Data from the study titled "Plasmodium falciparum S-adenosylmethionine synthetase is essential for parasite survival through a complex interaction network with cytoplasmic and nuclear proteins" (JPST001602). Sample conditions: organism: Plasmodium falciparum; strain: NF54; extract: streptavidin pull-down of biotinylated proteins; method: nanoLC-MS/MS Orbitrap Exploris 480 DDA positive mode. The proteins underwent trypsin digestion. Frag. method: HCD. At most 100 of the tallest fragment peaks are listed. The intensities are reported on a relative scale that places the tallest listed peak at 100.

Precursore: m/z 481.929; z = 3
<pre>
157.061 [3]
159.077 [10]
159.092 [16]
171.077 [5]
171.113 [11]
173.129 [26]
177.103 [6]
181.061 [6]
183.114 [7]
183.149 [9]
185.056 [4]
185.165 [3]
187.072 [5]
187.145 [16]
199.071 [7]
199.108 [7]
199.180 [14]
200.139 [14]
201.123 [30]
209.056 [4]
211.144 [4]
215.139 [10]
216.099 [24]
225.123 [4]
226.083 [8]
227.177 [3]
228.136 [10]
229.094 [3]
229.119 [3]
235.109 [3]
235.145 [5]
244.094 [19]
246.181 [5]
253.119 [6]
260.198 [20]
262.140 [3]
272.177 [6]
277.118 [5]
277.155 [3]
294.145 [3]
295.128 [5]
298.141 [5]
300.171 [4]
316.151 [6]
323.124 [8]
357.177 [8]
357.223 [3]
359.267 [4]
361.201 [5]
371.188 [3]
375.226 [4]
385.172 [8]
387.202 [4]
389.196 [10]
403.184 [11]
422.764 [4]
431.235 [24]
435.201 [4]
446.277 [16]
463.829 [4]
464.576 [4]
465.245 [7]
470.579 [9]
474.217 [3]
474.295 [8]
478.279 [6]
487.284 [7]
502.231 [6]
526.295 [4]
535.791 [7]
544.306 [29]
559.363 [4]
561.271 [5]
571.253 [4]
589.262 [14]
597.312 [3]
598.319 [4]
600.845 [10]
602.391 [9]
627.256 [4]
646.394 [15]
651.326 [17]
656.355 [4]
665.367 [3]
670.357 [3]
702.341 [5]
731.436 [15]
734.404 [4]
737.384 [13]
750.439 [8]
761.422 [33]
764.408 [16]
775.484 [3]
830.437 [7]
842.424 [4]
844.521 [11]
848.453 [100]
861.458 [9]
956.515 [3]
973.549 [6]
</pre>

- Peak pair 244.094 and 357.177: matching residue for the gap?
  That is a gap of 113.083, so it matches leucine or isoleucine (L/I) (residue mass 113.084).

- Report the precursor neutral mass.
  1442.765 Da, which is the difference m/z − 1.00728 multiplied by 3.

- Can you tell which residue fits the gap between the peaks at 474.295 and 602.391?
  The difference is 128.096, which corresponds to lysine (K), residue mass 128.095.

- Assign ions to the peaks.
  246.18 is y2, 359.27 is y3, 474.30 is y4, 602.39 is y5, 731.44 is y6, 844.52 is y7, 422.76 is y7²⁺, 973.55 is y8, 487.28 is y8²⁺, 544.31 is y9²⁺, 600.85 is y10²⁺, 665.37 is y11²⁺, 244.09 is b2, 357.18 is b3, 956.52 is y8-NH3, 478.28 is y8-H2O²⁺, 535.79 is y9-NH3²⁺, 656.36 is y11-H2O²⁺, 226.08 is b2-H2O, 216.10 is a2

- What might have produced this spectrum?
  NELNEIEKDIVK
How sure: 0.99
Runners-up: none
Probably co-isolated: ISDSLWIK [z=2] - 201.12 is b2, 260.20 is y2, 316.15 is b3, 403.18 is b4, 446.28 is y3, 559.36 is y4, 646.39 is y5, 761.42 is y6, 848.45 is y7